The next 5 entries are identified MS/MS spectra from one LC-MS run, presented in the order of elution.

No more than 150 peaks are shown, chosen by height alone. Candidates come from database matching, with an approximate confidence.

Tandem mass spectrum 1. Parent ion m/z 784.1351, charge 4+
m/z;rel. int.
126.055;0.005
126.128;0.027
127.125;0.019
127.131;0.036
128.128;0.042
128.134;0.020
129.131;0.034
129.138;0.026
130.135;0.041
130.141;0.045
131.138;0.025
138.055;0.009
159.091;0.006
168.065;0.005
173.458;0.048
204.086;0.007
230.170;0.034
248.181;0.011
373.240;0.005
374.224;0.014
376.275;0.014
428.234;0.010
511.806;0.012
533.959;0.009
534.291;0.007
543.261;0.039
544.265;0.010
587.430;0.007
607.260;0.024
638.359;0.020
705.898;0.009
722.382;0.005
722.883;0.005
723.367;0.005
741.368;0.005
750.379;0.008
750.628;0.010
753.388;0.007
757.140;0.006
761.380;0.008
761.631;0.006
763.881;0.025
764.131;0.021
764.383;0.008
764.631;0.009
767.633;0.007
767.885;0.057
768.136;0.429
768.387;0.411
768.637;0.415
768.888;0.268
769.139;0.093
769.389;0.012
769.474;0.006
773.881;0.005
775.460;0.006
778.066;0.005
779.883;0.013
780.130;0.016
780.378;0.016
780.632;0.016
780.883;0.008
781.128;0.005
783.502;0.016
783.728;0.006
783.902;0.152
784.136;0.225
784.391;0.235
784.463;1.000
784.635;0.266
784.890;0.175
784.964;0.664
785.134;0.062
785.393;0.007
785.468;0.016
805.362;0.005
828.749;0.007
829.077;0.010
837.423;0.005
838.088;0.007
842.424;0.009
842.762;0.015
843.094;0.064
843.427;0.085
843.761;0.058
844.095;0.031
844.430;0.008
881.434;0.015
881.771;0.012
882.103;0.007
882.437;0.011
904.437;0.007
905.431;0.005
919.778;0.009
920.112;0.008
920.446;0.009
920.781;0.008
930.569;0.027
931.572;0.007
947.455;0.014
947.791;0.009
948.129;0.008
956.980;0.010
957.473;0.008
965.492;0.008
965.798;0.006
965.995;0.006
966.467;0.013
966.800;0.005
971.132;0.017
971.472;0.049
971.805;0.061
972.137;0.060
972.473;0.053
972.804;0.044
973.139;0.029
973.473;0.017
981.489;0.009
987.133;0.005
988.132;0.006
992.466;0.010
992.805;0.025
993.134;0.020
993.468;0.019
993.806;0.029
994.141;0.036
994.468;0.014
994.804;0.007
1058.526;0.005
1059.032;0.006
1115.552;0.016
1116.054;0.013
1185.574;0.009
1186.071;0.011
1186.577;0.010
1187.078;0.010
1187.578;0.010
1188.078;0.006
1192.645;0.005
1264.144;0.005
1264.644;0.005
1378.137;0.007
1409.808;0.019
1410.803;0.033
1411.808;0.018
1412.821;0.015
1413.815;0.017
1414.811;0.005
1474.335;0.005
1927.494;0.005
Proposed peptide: [TMT6plex]-M[Oxidation]DDPTVNWSNERYEEC[Carbamidomethyl]K[TMT6plex]EK[TMT6plex]
Estimated confidence: highly likely
Chemical formula: C125[13C]12H212N31[15N]3O45S2
Error: +0.4 ppm
Intensity explained: 44%
Neutral mass: 3132.511 Da
Identified fragments: y1 +K[TMT6plex] = 376.28; y4^2 +C[Carbamidomethyl]K[TMT6plex]E = 511.81; y7^2 +YEE = 722.38; y8^3 +R = 533.96; y11^2 +SNE = 965.49; y12^2 +W = 1058.53; y13^2 +N = 1115.55; y16^2 +PTV = 1264.14; y16^3 = 843.09; y17^3 +D = 881.43; y18^3 +D = 919.78; b3 +[TMT6plex]-M[Oxidation]DD = 607.26; b5 +PT = 805.36; b6 +V = 904.44; y11-NH3^2 = 956.98; b2-CH4SO = 428.23; b3-CH4SO = 543.26; parent-CH4SO^4 = 768.14; parent-NH3^4 = 779.88; parent^4 = 784.14; imm(W) = 159.09; intact tag = 230.17; reporter = 126.13; reporter = 127.13; reporter = 127.13; reporter = 128.13; reporter = 128.13; reporter = 129.13; reporter = 129.14; reporter = 130.14; reporter = 130.14; reporter = 131.14; y8^3 13C = 534.29; b3-CH4SO 13C = 544.27; y7^2 13C = 722.88; parent-CH4SO^4 13C = 768.39; parent-CH4SO^4 13C2 = 768.64; parent-CH4SO^4 13C3 = 768.89; parent-NH3^4 13C = 780.13; parent-NH3^4 13C2 = 780.38; parent-NH3^4 13C3 = 780.63; parent^4 13C = 784.39; y16^3 13C = 843.43; y16^3 13C2 = 843.76; y16^3 13C3 = 844.10; y17^3 13C = 881.77; y17^3 13C2 = 882.10; y17^3 13C3 = 882.44; y18^3 13C = 920.11; y18^3 13C2 = 920.45; y18^3 13C3 = 920.78; y11^2 13C = 966.00; y12^2 13C = 1059.03; y13^2 13C = 1116.05; y16^2 13C = 1264.64
Further peaks fit a co-eluting peptide: [TMT6plex]-K[TMT6plex]VEDMMK[TMT6plex], charge 2, m/z 784.46; its peaks: y3 = 638.36; y4 = 753.39; b4 = 930.57; y6 = 981.49; b6 = 1192.65

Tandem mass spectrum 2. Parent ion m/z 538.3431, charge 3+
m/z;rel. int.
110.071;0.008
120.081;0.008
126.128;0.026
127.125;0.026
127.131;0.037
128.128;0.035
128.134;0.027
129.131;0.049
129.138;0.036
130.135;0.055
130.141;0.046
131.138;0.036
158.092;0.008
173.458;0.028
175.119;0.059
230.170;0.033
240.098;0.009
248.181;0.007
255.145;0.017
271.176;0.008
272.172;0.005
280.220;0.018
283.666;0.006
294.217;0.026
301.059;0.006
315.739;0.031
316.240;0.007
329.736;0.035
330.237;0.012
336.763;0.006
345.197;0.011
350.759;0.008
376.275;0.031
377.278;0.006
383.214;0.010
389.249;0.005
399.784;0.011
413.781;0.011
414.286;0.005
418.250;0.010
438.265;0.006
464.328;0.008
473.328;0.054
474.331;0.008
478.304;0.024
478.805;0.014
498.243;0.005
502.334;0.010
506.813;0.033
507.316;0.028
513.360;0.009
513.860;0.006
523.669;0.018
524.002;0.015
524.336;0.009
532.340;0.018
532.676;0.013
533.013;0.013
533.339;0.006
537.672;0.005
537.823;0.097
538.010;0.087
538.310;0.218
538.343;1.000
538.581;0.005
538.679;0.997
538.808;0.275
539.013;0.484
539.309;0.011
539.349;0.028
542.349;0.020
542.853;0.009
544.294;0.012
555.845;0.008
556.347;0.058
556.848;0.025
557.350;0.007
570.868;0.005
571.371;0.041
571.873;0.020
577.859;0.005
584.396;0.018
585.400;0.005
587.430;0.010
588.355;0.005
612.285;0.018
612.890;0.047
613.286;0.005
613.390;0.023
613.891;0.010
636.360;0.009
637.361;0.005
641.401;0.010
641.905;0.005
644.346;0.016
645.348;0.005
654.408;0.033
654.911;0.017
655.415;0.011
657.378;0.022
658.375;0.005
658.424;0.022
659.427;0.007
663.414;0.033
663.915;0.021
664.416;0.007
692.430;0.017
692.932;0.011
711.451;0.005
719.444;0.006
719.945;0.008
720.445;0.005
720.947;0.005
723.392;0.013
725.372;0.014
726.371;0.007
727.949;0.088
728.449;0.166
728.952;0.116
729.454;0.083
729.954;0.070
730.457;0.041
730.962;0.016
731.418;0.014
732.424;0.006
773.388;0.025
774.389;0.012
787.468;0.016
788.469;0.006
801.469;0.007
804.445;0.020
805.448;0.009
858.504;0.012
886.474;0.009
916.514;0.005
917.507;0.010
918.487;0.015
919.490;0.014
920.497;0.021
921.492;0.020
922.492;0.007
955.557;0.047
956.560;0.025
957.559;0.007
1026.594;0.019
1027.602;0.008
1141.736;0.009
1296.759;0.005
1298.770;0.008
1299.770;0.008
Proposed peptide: [TMT6plex]-K[TMT6plex]APAEGVLTLR
Estimated confidence: almost certain
Chemical formula: C67[13C]8H131N17[15N]2O19
Error: -0.2 ppm
Intensity explained: 63%
Neutral mass: 1612.007 Da
Identified fragments: y1 +R = 175.12; y3 +TL = 389.25; y4 +L = 502.33; y6 +GV = 658.42; y7 +E = 787.47; y8 +A = 858.50; y9 +P = 955.56; y10 +A = 1026.59; b1 +[TMT6plex]-K[TMT6plex] = 587.43; b1^2 = 294.22; b2^2 +A = 329.74; b4^2 +PA = 413.78; b5^2 +E = 478.30; b6^2 +G = 506.81; b7^2 +V = 556.35; b8^2 +L = 612.89; b9^2 +T = 663.41; y1-NH3 = 158.09; y2-NH3 = 271.18; y6-NH3 = 641.40; b9-H2O^2 = 654.41; parent-H2O^3 = 532.34; parent^3 = 538.34; intact tag = 230.17; reporter = 126.13; reporter = 127.13; reporter = 127.13; reporter = 128.13; reporter = 128.13; reporter = 129.13; reporter = 129.14; reporter = 130.14; reporter = 130.14; reporter = 131.14; b2^2 13C = 330.24; b4^2 13C = 414.29; b5^2 13C = 478.81; b6^2 13C = 507.32; parent-H2O^3 13C = 532.68; parent-H2O^3 13C2 = 533.01; parent^3 13C = 538.68; parent^3 13C2 = 539.01; parent^3 13C3 = 539.35; b7^2 13C = 556.85; b7^2 13C2 = 557.35; b8^2 13C = 613.39; b8^2 13C2 = 613.89; b9-H2O^2 13C = 654.91; b9-H2O^2 13C2 = 655.42; y6 13C = 659.43; b9^2 13C = 663.92; b9^2 13C2 = 664.42; y7 13C = 788.47; y9 13C = 956.56; y9 13C2 = 957.56; y10 13C = 1027.60
Further peaks fit a co-eluting peptide: [TMT6plex]-TSPEELLNDHAR, charge 3, m/z 537.62; its peaks: y3 = 383.21; b2 = 418.25; y4 = 498.24; y5 = 612.29; b4 = 644.35; y6 = 725.37; b5 = 773.39; b6 = 886.47

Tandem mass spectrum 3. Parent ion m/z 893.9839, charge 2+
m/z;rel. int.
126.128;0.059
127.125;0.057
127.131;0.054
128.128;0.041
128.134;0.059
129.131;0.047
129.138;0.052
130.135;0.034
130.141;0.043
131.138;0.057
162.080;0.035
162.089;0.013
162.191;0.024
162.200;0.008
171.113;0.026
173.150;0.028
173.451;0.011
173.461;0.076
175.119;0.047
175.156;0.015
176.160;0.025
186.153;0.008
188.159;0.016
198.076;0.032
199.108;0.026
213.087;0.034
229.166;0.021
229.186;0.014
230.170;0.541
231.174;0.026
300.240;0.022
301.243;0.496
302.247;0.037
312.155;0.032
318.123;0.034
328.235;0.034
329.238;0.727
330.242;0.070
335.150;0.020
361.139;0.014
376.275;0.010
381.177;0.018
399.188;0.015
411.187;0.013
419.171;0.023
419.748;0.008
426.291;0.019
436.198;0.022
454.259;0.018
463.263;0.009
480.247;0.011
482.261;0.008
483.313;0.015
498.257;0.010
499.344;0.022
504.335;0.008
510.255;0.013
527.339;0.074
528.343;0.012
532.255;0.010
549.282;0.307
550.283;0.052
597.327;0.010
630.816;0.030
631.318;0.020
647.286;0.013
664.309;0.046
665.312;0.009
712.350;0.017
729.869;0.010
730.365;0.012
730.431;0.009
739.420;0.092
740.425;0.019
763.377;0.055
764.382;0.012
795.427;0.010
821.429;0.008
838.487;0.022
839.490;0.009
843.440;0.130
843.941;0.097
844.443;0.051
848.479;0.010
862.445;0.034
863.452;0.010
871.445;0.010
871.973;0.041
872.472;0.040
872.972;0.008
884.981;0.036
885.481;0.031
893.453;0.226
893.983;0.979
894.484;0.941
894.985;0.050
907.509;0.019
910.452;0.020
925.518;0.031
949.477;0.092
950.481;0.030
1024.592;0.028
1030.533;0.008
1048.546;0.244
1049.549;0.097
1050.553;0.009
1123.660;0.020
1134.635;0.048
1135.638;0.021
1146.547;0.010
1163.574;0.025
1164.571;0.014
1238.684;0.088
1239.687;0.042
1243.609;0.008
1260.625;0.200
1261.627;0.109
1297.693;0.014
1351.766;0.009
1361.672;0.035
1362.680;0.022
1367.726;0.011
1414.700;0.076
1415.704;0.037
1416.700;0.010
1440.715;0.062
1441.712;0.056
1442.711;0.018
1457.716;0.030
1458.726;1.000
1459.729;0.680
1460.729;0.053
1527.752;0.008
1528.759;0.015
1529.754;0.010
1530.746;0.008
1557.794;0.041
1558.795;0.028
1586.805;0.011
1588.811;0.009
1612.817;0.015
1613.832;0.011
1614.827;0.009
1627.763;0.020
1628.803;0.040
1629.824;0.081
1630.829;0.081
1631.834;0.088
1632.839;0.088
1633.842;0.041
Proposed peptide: [TMT6plex]-VPTPDVSVVDLTC[Carbamidomethyl]R
Estimated confidence: almost certain
Chemical formula: C74[13C]4H132N19[15N]O25S
Error: +1.9 ppm
Intensity explained: 81%
Neutral mass: 1785.953 Da
Identified fragments: y1 +R = 175.12; y2 +C[Carbamidomethyl] = 335.15; y3 +T = 436.20; y4 +L = 549.28; y5 +D = 664.31; y6 +V = 763.38; y7 +V = 862.45; y8 +S = 949.48; y9 +V = 1048.55; y10 +D = 1163.57; y11 +P = 1260.63; y11^2 = 630.82; y12 +T = 1361.67; y13 +P = 1458.73; y13^2 = 729.87; b1 +[TMT6plex]-V = 329.24; b2 +P = 426.29; b3 +T = 527.34; b5 +PD = 739.42; b6 +V = 838.49; b7 +S = 925.52; b8 +V = 1024.59; b9 +V = 1123.66; b10 +D = 1238.68; b11 +L = 1351.77; y2-NH3 = 318.12; y3-NH3 = 419.17; y4-NH3 = 532.26; y5-NH3 = 647.29; y9-H2O = 1030.53; y10-NH3 = 1146.55; y11-NH3 = 1243.61; y13-H2O = 1440.72; b7-H2O = 907.51; a1 = 301.24; a3 = 499.34; parent-H2O^2 = 884.98; parent^2 = 893.98; int PT-CO = 171.11; int PT = 199.11; int PD = 213.09; int PDV = 312.16; int PDVS = 399.19; int PTPD = 411.19; int PDVSV = 498.26; int PTPDV = 510.26; int PDVSVV = 597.33; intact tag = 230.17; reporter = 126.13; reporter = 127.13; reporter = 127.13; reporter = 128.13; reporter = 128.13; reporter = 129.13; reporter = 129.14; reporter = 130.14; reporter = 130.14; reporter = 131.14; intact tag 13C = 231.17; a1 13C = 302.25; b1 13C = 330.24; b3 13C = 528.34; y4 13C = 550.28; y11^2 13C = 631.32; y5 13C = 665.31; y13^2 13C = 730.37; b5 13C = 740.43; y6 13C = 764.38; b6 13C = 839.49; y7 13C = 863.45; parent-H2O^2 13C = 885.48; parent^2 13C = 894.48; parent^2 13C2 = 894.99; y8 13C = 950.48; y9 13C = 1049.55; y9 13C2 = 1050.55; y10 13C = 1164.57; b10 13C = 1239.69; y11 13C = 1261.63; y12 13C = 1362.68; y13-H2O 13C = 1441.71; y13-H2O 13C2 = 1442.71; y13 13C = 1459.73; y13 13C2 = 1460.73

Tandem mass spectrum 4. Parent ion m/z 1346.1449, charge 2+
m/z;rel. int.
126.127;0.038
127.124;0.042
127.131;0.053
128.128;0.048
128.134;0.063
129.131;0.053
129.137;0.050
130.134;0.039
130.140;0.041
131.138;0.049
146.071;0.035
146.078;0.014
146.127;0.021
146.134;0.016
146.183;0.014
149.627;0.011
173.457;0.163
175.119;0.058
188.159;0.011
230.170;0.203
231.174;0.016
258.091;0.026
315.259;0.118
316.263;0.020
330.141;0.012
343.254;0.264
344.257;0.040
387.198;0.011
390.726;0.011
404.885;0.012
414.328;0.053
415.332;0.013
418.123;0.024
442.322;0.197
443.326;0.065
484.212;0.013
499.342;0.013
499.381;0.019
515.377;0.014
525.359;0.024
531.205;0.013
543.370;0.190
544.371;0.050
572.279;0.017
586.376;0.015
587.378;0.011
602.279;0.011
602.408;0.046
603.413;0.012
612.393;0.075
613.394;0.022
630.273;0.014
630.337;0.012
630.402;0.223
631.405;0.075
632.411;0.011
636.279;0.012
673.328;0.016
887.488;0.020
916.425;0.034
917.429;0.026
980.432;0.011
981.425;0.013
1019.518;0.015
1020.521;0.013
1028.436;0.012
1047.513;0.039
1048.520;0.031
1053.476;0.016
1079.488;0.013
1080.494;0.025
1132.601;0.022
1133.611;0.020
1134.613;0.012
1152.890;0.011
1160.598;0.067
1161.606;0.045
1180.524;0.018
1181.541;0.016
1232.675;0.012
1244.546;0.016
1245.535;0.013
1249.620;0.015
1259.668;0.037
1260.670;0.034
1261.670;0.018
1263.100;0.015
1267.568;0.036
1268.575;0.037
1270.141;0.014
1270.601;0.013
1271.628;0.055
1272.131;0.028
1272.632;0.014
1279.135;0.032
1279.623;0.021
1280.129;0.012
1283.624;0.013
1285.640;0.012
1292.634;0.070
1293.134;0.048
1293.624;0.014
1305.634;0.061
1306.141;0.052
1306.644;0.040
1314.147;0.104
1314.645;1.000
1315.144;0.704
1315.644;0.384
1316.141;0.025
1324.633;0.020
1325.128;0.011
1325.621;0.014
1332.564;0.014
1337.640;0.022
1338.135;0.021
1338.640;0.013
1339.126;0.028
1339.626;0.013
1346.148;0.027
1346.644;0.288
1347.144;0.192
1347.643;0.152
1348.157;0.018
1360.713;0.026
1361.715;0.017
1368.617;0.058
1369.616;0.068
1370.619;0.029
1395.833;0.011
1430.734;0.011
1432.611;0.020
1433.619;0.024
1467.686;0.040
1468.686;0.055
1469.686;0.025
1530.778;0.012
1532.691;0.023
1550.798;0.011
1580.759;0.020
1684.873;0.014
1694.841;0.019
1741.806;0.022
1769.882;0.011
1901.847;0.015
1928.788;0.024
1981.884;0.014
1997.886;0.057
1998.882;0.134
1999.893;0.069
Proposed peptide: [TMT6plex]-LVTSPC[Carbamidomethyl]C[Carbamidomethyl]IVTSTYGWTANM[Oxidation]ER
Estimated confidence: almost certain
Chemical formula: C112[13C]4H184N29[15N]O37S3
Error: +1.8 ppm
Intensity explained: 48%
Neutral mass: 2690.275 Da
Identified fragments: y1 +R = 175.12; y5 = 636.28; y8 +GWT = 980.43; y10 +TY = 1244.55; y12 +TS = 1432.61; b1 +[TMT6plex]-L = 343.25; b2 +V = 442.32; b3 +T = 543.37; b4 +S = 630.40; b6 +PC[Carbamidomethyl] = 887.49; b7 +C[Carbamidomethyl] = 1047.51; b8 +I = 1160.60; b9 +V = 1259.67; b10 +T = 1360.71; y3-CH4SO = 387.20; y5-CH4SO = 572.28; y6-CH4SO = 673.33; y8-CH4SO = 916.43; y9-CH4SO = 1079.49; y11-CH4SO = 1267.57; y12-CH4SO = 1368.62; y13-CH4SO = 1467.69; y14-CH4SO = 1580.76; y17-CH4SO = 1997.89; b3-H2O = 525.36; b4-H2O = 612.39; b12-H2O = 1530.78; a1 = 315.26; a2 = 414.33; a3 = 515.38; a4 = 602.41; a7 = 1019.52; a8 = 1132.60; parent-CH4SO^2 = 1314.15; parent-NH3^2 = 1337.64; parent^2 = 1346.15; int PC[Carbamidomethyl]C[Carbamidomethyl] = 418.12; int PC[Carbamidomethyl]C[Carbamidomethyl]I = 531.21; int PC[Carbamidomethyl]C[Carbamidomethyl]IV = 630.27; intact tag = 230.17; reporter = 126.13; reporter = 127.12; reporter = 127.13; reporter = 128.13; reporter = 128.13; reporter = 129.13; reporter = 129.14; reporter = 130.13; reporter = 130.14; reporter = 131.14; intact tag 13C = 231.17; a1 13C = 316.26; b1 13C = 344.26; a2 13C = 415.33; b2 13C = 443.33; b3 13C = 544.37; a4 13C = 603.41; b4-H2O 13C = 613.39; b4 13C = 631.41; b4 13C2 = 632.41; y8-CH4SO 13C = 917.43; a7 13C = 1020.52; b7 13C = 1048.52; a8 13C = 1133.61; a8 13C2 = 1134.61; b8 13C = 1161.61; b9 13C = 1260.67; b9 13C2 = 1261.67; y11-CH4SO 13C = 1268.58; parent-NH3^2 13C = 1338.14; parent-NH3^2 13C2 = 1338.64; b10 13C = 1361.72; y12-CH4SO 13C = 1369.62; y12-CH4SO 13C2 = 1370.62; y12 13C = 1433.62; y13-CH4SO 13C = 1468.69; y13-CH4SO 13C2 = 1469.69; y17-CH4SO 13C = 1998.88; y17-CH4SO 13C2 = 1999.89

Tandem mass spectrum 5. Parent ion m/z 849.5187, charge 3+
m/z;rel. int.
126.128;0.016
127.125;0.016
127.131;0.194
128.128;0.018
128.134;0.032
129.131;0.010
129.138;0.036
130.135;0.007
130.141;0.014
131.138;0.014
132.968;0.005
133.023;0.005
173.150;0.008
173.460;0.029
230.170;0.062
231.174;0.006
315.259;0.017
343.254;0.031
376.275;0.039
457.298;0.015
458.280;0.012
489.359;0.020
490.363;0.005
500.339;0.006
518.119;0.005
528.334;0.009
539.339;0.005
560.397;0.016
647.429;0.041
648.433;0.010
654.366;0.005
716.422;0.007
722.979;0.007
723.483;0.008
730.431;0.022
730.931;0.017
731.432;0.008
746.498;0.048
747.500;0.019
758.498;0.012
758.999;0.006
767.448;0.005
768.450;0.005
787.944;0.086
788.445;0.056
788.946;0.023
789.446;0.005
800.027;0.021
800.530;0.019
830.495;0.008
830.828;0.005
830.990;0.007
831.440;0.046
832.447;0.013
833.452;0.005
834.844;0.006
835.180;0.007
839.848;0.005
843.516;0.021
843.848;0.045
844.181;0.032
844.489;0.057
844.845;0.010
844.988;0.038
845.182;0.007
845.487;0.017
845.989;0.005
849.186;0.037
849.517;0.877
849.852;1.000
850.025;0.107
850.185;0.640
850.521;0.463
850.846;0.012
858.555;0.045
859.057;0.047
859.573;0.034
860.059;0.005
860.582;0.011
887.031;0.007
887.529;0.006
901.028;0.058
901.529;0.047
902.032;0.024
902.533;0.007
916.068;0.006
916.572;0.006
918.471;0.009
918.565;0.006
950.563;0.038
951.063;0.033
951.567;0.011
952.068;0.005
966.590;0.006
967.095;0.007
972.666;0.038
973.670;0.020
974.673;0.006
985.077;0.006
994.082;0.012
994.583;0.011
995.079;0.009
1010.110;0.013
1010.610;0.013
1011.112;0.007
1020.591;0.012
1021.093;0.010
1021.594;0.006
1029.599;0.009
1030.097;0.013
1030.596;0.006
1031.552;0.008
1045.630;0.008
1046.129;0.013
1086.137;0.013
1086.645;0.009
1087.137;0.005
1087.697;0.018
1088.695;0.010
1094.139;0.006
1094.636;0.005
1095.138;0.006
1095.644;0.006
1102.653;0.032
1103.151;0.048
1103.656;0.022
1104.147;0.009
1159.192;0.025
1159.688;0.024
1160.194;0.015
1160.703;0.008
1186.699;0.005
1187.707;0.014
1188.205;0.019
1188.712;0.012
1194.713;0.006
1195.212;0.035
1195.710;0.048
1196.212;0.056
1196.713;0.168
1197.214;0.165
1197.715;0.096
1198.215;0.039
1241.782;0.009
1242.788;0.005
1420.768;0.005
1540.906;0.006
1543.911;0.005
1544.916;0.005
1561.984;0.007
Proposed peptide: [TMT6plex]-INASTDSLAK[TMT6plex]DLIVSALK[TMT6plex]
Estimated confidence: almost certain
Chemical formula: C105[13C]12H203N24[15N]3O34
Error: +1.7 ppm
Intensity explained: 81%
Neutral mass: 2545.534 Da
Identified fragments: y1 +K[TMT6plex] = 376.28; y2 +L = 489.36; y3 +A = 560.40; y4 +S = 647.43; y5 +V = 746.50; y6 +I = 859.57; y7 +L = 972.67; y8 +D = 1087.70; y9^2 +K[TMT6plex] = 722.98; y10^2 +A = 758.50; y12^2 +SL = 858.56; y13^2 +D = 916.07; y14^2 +T = 966.59; y15^2 +S = 1010.11; y16^2 +A = 1045.63; y17^2 +N = 1102.65; b1 +[TMT6plex]-I = 343.25; b2 +N = 457.30; b3 +A = 528.33; b5 +ST = 716.42; b6 +D = 831.44; b7 +S = 918.47; b8 +L = 1031.55; b10^2 +AK[TMT6plex] = 730.43; b11^2 +D = 787.94; b12^2 +L = 844.49; b13^2 +I = 901.03; b14^2 +V = 950.56; b15^2 +S = 994.08; b16^2 +A = 1029.60; b17^2 +L = 1086.14; y17-NH3^2 = 1094.14; b15-H2O^2 = 985.08; b16-H2O^2 = 1020.59; a1 = 315.26; a3 = 500.34; parent-H2O^3 = 843.52; parent-NH3^3 = 843.85; parent^3 = 849.52; intact tag = 230.17; reporter = 126.13; reporter = 127.13; reporter = 127.13; reporter = 128.13; reporter = 128.13; reporter = 129.13; reporter = 129.14; reporter = 130.14; reporter = 130.14; reporter = 131.14; intact tag 13C = 231.17; y2 13C = 490.36; y4 13C = 648.43; y9^2 13C = 723.48; b10^2 13C = 730.93; b10^2 13C2 = 731.43; y5 13C = 747.50; y10^2 13C = 759.00; b11^2 13C = 788.45; b11^2 13C2 = 788.95; b11^2 13C3 = 789.45; b6 13C = 832.45; b6 13C2 = 833.45; parent-NH3^3 13C = 844.18; b12^2 13C = 844.99; b12^2 13C2 = 845.49; b12^2 13C3 = 845.99; parent^3 13C = 849.85; parent^3 13C2 = 850.19; parent^3 13C3 = 850.52; y12^2 13C = 859.06; y6 13C = 860.58; b13^2 13C = 901.53; b13^2 13C2 = 902.03; b13^2 13C3 = 902.53; y13^2 13C = 916.57; b14^2 13C = 951.06; b14^2 13C2 = 951.57; b14^2 13C3 = 952.07; y14^2 13C = 967.10; y7 13C = 973.67; y7 13C2 = 974.67; b15^2 13C = 994.58; b15^2 13C2 = 995.08; y15^2 13C = 1010.61; y15^2 13C2 = 1011.11; b16-H2O^2 13C = 1021.09; b16-H2O^2 13C2 = 1021.59; b16^2 13C = 1030.10; b16^2 13C2 = 1030.60; y16^2 13C = 1046.13; b17^2 13C = 1086.65; b17^2 13C2 = 1087.14; y8 13C = 1088.70; y17-NH3^2 13C = 1094.64; y17-NH3^2 13C2 = 1095.14; y17-NH3^2 13C3 = 1095.64; y17^2 13C = 1103.15; y17^2 13C2 = 1103.66

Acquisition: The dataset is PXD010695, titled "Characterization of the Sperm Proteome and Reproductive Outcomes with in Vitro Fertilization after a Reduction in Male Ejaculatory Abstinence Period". Source organism: Homo sapiens. Cleavage enzyme: trypsin. Acquired on Orbitrap Fusion with HCD.